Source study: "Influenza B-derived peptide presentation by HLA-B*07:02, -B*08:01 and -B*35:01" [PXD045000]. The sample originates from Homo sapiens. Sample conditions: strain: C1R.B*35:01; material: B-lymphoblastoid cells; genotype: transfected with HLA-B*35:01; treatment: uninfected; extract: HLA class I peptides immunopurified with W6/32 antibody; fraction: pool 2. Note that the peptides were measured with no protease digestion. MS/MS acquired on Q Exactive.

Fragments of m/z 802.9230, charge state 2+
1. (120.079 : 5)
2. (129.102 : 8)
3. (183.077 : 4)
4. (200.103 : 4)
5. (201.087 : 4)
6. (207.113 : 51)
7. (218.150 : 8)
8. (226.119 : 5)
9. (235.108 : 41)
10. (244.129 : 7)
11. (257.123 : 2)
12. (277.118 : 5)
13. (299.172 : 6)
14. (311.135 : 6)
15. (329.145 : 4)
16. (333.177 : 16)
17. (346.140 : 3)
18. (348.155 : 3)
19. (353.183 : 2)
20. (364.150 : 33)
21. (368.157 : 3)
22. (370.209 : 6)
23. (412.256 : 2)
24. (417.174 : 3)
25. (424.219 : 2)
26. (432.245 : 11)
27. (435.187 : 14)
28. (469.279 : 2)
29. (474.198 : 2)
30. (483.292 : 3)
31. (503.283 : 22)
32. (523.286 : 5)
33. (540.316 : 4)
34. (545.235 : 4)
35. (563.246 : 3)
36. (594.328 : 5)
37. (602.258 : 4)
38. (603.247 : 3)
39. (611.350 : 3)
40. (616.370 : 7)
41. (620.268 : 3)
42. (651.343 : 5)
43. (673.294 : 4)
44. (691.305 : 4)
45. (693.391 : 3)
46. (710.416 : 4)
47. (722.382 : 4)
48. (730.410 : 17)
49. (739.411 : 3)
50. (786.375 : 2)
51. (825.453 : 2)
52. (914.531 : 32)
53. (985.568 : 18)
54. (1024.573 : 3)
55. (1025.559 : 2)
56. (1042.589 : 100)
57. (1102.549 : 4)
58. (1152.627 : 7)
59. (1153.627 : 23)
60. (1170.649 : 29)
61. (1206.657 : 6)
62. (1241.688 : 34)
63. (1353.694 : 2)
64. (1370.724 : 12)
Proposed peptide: SFEAQGALANIAVDKA [99%]
Mods: none
Monoisotopic mass: 1603.8206 Da
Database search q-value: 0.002
Protein: HLA class II histocompatibility antigen, DR alpha chain (HLA-DRA, P01903)
Species: Homo sapiens
Residues whose order the peaks leave open: S1-F2, L8-A9, K15-A16
Assignments: F immonium at 120.079 | int(EA-H2O) at 183.077 | int(AQ) at 200.103 | int(EA) at 201.087 | a(2)+ at 207.113 | y(2)+ at 218.150 | b(2)+ at 235.108 | int(DK) at 244.129 | int(AQG) at 257.123 | int(FE) at 277.118 | int(LAN) at 299.172 | int(EAQ-H2O) at 311.135 | int(EAQ) at 329.145 | y(3)+ at 333.177 | b(3)-H2O+ at 346.140 | int(FEA) at 348.155 | b(3)+ at 364.150 | int(QGAL) at 370.209 | int(LANI) at 412.256 | b(4)-H2O+ at 417.174 | y(4)+ at 432.245 | b(4)+ at 435.187 | y(5)+ at 503.283 | b(5)-H2O+ at 545.235 | b(5)+ at 563.246 | b(6)-H2O+ at 602.258 | b(6)-NH3+ at 603.247 | y(6)+ at 616.370 | b(6)+ at 620.268 | b(7)-H2O+ at 673.294 | b(7)+ at 691.305 | y(7)+ at 730.410 | b(8)-H2O+ at 786.375 | y(9)+ at 914.531 | y(10)+ at 985.568 | y(11)-H2O+ at 1024.573 | y(11)-NH3+ at 1025.559 | y(11)+ at 1042.589 | b(11)+ at 1102.549 | y(12)-H2O+ at 1152.627 | y(12)-NH3+ at 1153.627 | y(12)+ at 1170.649 | y(13)+ at 1241.688 | y(14)-NH3+ at 1353.694 | y(14)+ at 1370.724